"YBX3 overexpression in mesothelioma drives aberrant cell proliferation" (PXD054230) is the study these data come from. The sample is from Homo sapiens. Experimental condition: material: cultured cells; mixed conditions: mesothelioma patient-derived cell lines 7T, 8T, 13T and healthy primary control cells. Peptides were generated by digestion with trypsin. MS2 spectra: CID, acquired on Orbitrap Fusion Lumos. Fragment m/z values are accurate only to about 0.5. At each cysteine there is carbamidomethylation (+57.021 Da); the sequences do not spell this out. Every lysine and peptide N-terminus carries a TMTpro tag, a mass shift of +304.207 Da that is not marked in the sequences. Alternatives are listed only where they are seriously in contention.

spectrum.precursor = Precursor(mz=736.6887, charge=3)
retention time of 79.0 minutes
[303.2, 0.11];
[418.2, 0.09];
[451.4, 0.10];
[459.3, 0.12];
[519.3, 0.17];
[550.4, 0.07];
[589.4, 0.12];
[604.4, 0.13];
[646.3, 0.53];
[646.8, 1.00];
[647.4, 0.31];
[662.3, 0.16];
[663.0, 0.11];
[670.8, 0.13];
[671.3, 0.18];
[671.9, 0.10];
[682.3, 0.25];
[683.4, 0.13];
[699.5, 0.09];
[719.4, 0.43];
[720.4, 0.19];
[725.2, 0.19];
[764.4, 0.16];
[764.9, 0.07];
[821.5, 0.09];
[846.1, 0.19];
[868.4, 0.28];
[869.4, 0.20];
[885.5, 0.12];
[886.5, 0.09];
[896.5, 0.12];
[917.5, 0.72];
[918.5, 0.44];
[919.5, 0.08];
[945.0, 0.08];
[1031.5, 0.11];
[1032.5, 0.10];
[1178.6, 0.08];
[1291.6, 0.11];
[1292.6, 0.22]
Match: EGIDPTPYYWYTDQR
Confidence in the match: 99%
Also possible: none found
Formula: C96[13C]7H143N21[15N]2O31
Theoretical neutral mass: 2207.0496 Da
Explained intensity: 56%
Backbone bonds with an ion: 9 of 14
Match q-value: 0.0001
Observed mass: 2207.044 Da
Interpreted peaks: 303.2 (y2 +QR), 418.2 (y3 +D), 519.3 (y4 +T), 682.3 (y5 +Y), 868.4 (y6 +W), 1031.5 (y7 +Y), 1291.6 (y9 +PY), 646.3 (y9^2+), 604.4 (b3 +EGI), 719.4 (b4 +D), 917.5 (b6 +PT), 459.3 (b6^2+), 589.4 (b8^2+ +PY), 671.3 (b9^2+ +Y), 764.4 (b10^2+ +W), 683.4 (y5 M+1), 720.4 (b4 M+1), 869.4 (y6 M+1), 918.5 (b6 M+1)